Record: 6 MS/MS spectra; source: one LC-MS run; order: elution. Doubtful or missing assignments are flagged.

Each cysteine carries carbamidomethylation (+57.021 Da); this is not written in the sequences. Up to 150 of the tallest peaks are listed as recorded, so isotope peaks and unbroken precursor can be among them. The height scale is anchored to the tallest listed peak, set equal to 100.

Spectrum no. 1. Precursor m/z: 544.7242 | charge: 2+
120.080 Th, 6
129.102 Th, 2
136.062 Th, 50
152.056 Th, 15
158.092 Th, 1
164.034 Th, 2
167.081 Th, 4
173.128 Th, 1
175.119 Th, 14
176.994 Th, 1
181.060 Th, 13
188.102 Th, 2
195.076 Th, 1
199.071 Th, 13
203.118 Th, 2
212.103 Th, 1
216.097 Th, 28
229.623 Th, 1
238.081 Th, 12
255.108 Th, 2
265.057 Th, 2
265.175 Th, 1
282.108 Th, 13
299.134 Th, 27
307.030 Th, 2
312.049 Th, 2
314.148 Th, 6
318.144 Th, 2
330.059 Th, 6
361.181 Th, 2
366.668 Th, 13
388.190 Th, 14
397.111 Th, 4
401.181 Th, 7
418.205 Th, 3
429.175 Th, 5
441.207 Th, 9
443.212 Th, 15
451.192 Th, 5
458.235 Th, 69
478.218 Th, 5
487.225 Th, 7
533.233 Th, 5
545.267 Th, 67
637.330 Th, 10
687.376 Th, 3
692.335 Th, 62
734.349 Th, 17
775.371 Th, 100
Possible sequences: {"SQT[Phospho]FSPGER": "99%"}
Modifications: phosphorylation on T3; Cleavages seen: 5 of 8; Species: Homo sapiens; Residues the ladder does not order: S1-Q2, F4-S5, G7-E8
Matched peaks: 120.080: imm F, 158.092: y1-NH3, 175.119: y1, 188.102: a2, 199.071: b2-NH3, 216.097: b2, 229.623: y4²⁺, 299.134: b3-H3PO4, 361.181: y3, 388.190: y7-H3PO4²⁺, 397.111: b3, 441.207: y4-NH3, 458.235: y4, 533.233: b5-H3PO4, 692.335: y6, 775.371: y7-H3PO4

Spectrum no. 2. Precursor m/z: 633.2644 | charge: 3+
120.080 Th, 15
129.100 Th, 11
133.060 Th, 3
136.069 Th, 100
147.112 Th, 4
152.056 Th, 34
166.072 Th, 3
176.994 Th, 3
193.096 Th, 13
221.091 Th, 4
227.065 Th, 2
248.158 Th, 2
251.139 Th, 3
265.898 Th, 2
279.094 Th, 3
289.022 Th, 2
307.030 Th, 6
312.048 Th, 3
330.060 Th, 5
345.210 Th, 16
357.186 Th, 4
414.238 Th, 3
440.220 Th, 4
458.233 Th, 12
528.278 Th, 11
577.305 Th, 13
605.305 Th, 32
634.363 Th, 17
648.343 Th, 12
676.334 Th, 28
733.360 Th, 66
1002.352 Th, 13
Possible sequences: {"RAETFAGYDCTNS[Phospho]PTK": "95%"}
Modifications: phosphorylation on S13; Cleavages seen: 9 of 15; Species: Homo sapiens; Residues the ladder does not order: R1-E3, D9-S13
Matched peaks: 120.080: imm F, 129.100: y1-H2O, 147.112: y1, 193.096: GY-CO internal, 221.091: GY internal, 248.158: y2, 279.094: YD internal, 345.210: y3, 357.186: b3, 414.238: y4-H3PO4, 440.220: b4-H2O, 458.233: b4, 528.278: y5-H3PO4, 577.305: a5, 605.305: b5, 648.343: a6, 676.334: b6, 733.360: b7, 1002.352: y8

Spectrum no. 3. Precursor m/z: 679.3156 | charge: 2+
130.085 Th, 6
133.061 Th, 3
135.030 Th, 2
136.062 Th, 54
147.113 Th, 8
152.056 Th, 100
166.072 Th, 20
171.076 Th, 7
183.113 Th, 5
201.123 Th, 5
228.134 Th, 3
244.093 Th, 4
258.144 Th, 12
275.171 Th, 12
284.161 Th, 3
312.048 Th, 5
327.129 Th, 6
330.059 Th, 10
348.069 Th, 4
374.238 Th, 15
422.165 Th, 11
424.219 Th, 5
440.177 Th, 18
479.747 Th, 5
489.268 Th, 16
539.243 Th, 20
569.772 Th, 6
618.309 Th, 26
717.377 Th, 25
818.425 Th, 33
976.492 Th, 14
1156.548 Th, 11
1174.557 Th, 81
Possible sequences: {"LS[Phospho]TGTTVEDVQK": "50%", "LST[Phospho]GTTVEDVQK": "45%"}
The fragments leave the site open.
Species: Homo sapiens
Matched peaks (best match): 130.085: y1-NH3, 147.113: y1, 183.113: b2-H3PO4, 258.144: y2-NH3, 275.171: y2, 284.161: b3-H3PO4, 374.238: y3, 479.747: y9-H2O²⁺, 489.268: y4, 618.309: y5, 717.377: y6, 818.425: y7, 976.492: y9

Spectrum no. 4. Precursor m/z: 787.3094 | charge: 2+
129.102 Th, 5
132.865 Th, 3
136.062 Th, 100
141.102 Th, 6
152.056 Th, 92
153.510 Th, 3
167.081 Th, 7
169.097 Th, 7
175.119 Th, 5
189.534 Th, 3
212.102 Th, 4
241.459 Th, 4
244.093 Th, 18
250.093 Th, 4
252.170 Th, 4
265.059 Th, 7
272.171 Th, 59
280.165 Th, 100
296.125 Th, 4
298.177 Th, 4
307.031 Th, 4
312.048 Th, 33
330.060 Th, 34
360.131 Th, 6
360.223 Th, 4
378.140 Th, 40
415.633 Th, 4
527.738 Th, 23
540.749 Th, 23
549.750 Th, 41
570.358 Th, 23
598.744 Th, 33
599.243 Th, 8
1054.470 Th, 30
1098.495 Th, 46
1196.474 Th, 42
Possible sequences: {"S[Phospho]PLPAGPSSCTS[Phospho]PR": "80%", "S[Phospho]PLPAGPSS[Phospho]CTSPR": "5%", "something else": "15%"}
The fragments leave the site open.
Species: Homo sapiens
Matched peaks (best match): 141.102: PA-CO internal, 167.081: b2-H3PO4, 169.097: PA internal, 175.119: y1, 265.059: b2, 272.171: y2, 280.165: b3-H3PO4, 360.131: b3-H2O, 378.140: b3, 549.750: y11-H3PO4²⁺, 598.744: y11²⁺, 599.243: y11²⁺ isotope, 1098.495: y11-H3PO4, 1196.474: y11

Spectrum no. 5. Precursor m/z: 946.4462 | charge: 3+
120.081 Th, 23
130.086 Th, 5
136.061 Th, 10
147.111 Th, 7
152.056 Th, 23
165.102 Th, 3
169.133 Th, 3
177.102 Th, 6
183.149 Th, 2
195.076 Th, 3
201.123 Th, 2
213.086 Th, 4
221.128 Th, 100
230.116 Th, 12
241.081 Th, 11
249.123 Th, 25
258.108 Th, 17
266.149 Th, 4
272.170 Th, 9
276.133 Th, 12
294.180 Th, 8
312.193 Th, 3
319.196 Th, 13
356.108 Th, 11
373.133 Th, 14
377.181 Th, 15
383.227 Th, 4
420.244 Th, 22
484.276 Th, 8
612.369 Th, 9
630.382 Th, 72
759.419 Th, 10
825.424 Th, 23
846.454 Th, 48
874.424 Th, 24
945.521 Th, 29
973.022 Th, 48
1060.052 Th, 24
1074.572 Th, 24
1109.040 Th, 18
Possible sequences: {"TFQEDSSPVVHQS[Phospho]LQEVSEPLTATK": "98%"}
Modifications: phosphorylation on S13; Cleavages seen: 10 of 24; Species: Homo sapiens; Residues the ladder does not order: T1-F2, E4-D5, S6-Q15, E16-V17, P20-L21, A23-T24
Matched peaks: 120.081: imm F, 130.086: y1-NH3, 147.111: y1, 221.128: a2, 249.123: b2, 258.108: QE internal, 276.133: FQ internal, 294.180: PLT-H2O internal, 312.193: PLT internal, 319.196: y3, 373.133: QED internal, 377.181: b3, 383.227: SPVV internal, 420.244: y4, 484.276: PLTAT internal, 612.369: y6-H2O, 630.382: y6, 759.419: y7, 825.424: y15-H3PO4²⁺, 846.454: y8, 973.022: y18-H3PO4²⁺, 1060.052: y20-H3PO4²⁺, 1074.572: y10, 1109.040: y20²⁺

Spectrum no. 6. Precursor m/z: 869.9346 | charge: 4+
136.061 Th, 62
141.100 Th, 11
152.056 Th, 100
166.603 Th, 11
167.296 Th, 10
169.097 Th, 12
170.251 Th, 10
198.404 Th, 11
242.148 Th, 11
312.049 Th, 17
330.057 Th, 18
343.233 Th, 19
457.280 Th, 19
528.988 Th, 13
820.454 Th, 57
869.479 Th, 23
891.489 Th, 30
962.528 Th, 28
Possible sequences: {"GIAPAPALSVS[Phospho]PQNNHSPDPGLSNLAASYLNPVK": "25%", "GIAPAPALSVSPQNNHS[Phospho]PDPGLSNLAASYLNPVK": "20%", "GIAPAPALS[Phospho]VSPQNNHSPDPGLSNLAASYLNPVK": "5%", "GIAPAPALSVSPQNNHSPDPGLS[Phospho]NLAASYLNPVK": "5%", "something else": "45%"}
The fragments leave the site open.
Matched peaks (best match): 242.148: b3, 343.233: y3, 457.280: y4, 820.454: y7, 891.489: y8, 962.528: y9

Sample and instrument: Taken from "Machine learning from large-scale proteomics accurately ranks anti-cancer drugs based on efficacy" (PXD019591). Species sampled: Homo sapiens. Proteomic and phosphoproteomic profiling of a panel of AML, esophageal and hepatocellular carcinoma cell lines, each grown in three independent cultures, to train a machine learning model that ranks anti-cancer drugs by efficacy. Runs are basal profiles without drug treatment. The digest was prepared with trypsin. The data come from Q Exactive Plus.